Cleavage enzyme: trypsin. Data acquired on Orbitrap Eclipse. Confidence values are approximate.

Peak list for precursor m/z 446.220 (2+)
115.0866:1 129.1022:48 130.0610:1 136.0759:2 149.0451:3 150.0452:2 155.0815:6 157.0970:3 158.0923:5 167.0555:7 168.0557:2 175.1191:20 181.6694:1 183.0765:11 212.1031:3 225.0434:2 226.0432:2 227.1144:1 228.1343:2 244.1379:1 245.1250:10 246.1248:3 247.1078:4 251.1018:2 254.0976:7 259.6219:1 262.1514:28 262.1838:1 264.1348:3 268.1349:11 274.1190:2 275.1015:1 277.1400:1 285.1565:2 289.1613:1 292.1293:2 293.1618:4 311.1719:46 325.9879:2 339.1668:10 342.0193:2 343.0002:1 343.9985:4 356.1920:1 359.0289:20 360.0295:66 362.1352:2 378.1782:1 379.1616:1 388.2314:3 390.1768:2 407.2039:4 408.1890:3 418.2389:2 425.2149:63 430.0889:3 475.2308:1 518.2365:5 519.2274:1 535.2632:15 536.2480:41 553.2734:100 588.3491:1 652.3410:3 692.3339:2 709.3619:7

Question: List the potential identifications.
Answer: [Gln->pyro-Glu]-QAGVQYSR (confident, 99%)

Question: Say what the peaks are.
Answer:
- 553.2734: y4
- 425.2149: y3
- 129.1022: int. GV-28
- 311.1719: a4
- 536.2480: y4-17
- 262.1514: y2
- 175.1191: y1
- 535.2632: y4-18
- 183.0765: b2
- 268.1349: y4-18^2
- 339.1668: b4
- 245.1250: y2-17
- 709.3619: y6
- 155.0815: a2
- 158.0923: y1-17
- 407.2039: y3-18
- 652.3410: y5
- 408.1890: y3-17
- 264.1348: int. QY-28
- 212.1031: a3
- 157.0970: int. GV
- 692.3339: y6-17
- 228.1343: int. VQ
- 136.0759: immonium Y
- 251.1018: int. YS
- 292.1293: int. QY
- 285.1565: int. GVQ
- 277.1400: y4^2
- 379.1616: int. QYS
- 356.1920: int. AGVQ
- 244.1379: y2-18

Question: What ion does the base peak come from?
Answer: mz=553.2734; ion=y4; description=the last 4 residues (QYSR), charge 1+